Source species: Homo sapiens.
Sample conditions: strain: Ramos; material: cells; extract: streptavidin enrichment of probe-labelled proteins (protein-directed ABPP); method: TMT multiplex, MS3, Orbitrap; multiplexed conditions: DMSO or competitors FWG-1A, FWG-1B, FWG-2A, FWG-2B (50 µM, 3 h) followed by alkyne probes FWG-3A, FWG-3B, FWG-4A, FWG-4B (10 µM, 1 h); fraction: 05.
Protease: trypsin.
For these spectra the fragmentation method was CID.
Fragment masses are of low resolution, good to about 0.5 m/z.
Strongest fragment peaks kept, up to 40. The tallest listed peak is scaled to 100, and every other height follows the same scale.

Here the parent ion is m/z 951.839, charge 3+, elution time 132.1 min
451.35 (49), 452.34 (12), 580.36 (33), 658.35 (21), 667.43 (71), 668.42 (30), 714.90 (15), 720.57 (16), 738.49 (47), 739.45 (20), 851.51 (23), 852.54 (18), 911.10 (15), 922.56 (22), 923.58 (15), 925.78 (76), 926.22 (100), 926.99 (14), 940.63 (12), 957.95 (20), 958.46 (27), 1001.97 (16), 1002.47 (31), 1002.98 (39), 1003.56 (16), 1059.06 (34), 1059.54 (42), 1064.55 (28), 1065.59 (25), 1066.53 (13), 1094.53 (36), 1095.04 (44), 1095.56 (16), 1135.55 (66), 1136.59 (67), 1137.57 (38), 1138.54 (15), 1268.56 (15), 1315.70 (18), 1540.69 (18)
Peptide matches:
* [+304.2071]-MEEVAEAAPQELDTIALASEK[+304.2071] [fairly confident]
Molecular formula: C111[13C]14H207N25[15N]4O43S
Calculated monoisotopic mass: 2852.4974 Da
Taxon: Homo sapiens
Observed mass: 2852.495 Da
Labelled peaks: y1 451.35, y1 iso1 452.34, y2 580.36, y3 667.43, y3 iso1 668.42, y4 738.49, y4 iso1 739.45, y5 851.51, y6 922.56, y6 iso1 923.58, b15-H2O^2 or b15-NH3^2 957.95, b16^2 1002.47, b7 1064.55, b18^2 1094.53, b8 1135.55, y8 1136.59